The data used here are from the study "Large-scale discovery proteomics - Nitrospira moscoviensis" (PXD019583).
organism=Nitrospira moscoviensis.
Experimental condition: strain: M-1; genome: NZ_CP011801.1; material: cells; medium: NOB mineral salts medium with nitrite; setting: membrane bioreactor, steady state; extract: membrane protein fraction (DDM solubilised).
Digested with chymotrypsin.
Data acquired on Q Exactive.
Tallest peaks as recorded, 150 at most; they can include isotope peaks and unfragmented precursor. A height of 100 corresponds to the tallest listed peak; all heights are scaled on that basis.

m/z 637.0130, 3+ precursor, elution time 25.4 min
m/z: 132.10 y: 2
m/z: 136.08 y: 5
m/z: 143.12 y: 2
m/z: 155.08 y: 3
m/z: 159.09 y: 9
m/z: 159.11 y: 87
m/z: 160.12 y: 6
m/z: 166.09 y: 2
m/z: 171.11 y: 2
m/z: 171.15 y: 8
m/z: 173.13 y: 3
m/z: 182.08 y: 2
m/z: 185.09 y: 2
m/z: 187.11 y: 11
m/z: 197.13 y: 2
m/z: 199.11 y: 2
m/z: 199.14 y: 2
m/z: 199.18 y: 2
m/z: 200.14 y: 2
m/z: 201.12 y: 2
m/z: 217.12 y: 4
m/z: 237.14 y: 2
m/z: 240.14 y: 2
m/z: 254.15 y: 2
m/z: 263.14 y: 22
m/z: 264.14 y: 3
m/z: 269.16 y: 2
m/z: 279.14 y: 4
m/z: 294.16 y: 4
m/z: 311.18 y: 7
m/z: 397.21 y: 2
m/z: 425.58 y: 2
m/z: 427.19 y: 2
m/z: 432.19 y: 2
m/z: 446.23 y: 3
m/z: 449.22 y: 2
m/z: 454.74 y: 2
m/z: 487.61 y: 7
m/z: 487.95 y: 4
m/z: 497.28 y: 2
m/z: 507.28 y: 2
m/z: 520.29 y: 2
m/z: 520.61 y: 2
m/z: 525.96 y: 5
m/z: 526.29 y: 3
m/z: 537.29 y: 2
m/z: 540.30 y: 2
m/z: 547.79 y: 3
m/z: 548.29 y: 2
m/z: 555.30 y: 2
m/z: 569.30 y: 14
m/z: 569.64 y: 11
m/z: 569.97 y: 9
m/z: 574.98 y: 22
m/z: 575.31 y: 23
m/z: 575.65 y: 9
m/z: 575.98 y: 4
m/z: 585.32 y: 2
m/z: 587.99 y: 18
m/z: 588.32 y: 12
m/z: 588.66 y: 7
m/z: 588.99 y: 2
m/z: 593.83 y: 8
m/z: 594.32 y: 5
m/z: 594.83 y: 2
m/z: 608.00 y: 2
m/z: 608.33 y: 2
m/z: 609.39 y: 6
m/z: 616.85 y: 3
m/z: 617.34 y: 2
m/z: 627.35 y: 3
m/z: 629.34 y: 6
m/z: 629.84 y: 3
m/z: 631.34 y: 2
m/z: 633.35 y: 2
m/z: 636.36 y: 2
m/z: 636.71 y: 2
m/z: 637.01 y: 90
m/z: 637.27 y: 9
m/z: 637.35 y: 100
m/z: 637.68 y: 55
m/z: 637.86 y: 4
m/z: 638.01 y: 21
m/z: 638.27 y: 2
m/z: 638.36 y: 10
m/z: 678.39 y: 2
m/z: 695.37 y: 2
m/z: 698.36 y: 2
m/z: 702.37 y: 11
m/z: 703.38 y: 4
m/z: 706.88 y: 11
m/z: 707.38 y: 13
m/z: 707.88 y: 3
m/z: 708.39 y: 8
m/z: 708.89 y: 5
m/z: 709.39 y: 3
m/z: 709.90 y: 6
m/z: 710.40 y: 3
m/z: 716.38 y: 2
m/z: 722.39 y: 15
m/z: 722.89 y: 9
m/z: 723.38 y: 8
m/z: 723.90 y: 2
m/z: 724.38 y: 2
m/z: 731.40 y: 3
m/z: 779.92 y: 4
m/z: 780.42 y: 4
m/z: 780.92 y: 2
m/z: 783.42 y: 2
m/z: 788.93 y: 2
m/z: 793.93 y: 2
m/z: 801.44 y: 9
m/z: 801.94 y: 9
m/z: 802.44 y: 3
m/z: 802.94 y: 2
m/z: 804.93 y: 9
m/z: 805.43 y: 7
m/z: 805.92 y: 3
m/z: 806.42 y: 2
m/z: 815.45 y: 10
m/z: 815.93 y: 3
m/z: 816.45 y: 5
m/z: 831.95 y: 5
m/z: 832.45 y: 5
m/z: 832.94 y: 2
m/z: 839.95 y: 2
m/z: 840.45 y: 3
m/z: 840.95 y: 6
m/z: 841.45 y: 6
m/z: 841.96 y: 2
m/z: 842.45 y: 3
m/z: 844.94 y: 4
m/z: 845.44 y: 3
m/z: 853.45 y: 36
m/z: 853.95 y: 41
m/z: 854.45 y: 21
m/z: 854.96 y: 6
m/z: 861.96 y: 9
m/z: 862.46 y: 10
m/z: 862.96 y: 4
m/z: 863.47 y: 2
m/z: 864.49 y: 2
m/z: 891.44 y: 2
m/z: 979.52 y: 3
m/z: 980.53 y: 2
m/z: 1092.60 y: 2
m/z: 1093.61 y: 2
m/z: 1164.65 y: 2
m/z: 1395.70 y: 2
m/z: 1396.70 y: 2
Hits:
* SVPGRPENTRLPRWPF (prob. 99%)
Formula: C87H133N27O22; Monoisotopic mass: 1908.0118 Da; Precursor mass error: +2.8 ppm; Cleavages seen: 9 of 15; From protein: Putative Vitamin B12 transporter BtuB (NITMOv2_1830, A0A0K2GBC1); Organism: Nitrospira moscoviensis; Measured neutral mass: 1908.017 Da; Residues whose order the peaks leave open: P3-R5, P6-E7, N8-R10, P12-R13
What each peak is: parent^3+ iso1 at 637.35; parent^3+ at 637.01; a(2) at 159.11; parent^3+ iso2 at 637.68; y(14)-NH3^2+ iso1 at 853.95; y(14)-NH3^2+ at 853.45; y(14)^3+ iso1 at 575.31; y(14)^3+ at 574.98; y(2) at 263.14; y(14)-NH3^2+ iso2 at 854.45; parent^3+ iso3 at 638.01; b(13)-NH3^2+ at 722.39; y(11)^2+ iso1 at 707.38; b(2) at 187.11; y(11)^2+ at 706.88; y(5) at 702.37; y(14)^2+ iso1 at 862.46; y(14)^3+ iso2 at 575.65; y(14)^2+ at 861.96; imm(W) at 159.09; y(13)-NH3^2+ at 804.93; b(13)-NH3^2+ iso1 at 722.89; b(7) at 723.38; y(9)^2+ at 593.83; y(13)-NH3^2+ iso1 at 805.43; internal PGR at 311.18; a(2) iso1 at 160.12; y(14)-NH3^2+ iso3 at 854.96; y(14)^3+ iso3 at 575.98; y(14)^2+ iso2 at 862.96; y(5) iso1 at 703.38; y(2) iso1 at 264.14; y(13)-NH3^2+ iso2 at 805.92; b(10)^2+ at 547.79; y(11)^2+ iso2 at 707.88; internal PG at 155.08; parent-NH3^3+ at 631.34; y(3) at 449.22; internal VPG at 254.15; b(5) at 497.28; b(10)^2+ iso1 at 548.29; y(1) at 166.09; y(14)^2+ iso3 at 863.47; y(15)^3+ iso1 at 608.33; b(7) iso1 at 724.38; y(13)-NH3^2+ iso3 at 806.42; internal VP at 197.13; y(15)^3+ at 608.00; y(11)-NH3^2+ at 698.36; y(9)-NH3^2+ at 585.32